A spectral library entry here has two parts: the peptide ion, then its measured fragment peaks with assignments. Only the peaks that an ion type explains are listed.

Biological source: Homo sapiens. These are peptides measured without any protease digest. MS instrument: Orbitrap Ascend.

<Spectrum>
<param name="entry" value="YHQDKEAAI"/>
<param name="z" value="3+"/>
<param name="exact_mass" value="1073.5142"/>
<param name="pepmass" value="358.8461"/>
<mz>110.071 132.102 136.076 273.135 301.130 401.180 428.185 429.187 544.216 783.347 801.357 844.397 872.396</mz>
<RelativeIntensity>24 29 22 15 100 9 5 20 25 5 5 19 38</RelativeIntensity>
<assignment>"immonium H" "y1" "immonium Y" "a2" "b2" "b6(2+)" "b7-NH3(2+)" "b3" "b4" "b6-H2O" "b6" "a7" "b7"</assignment>
</Spectrum>
Confidence: 99%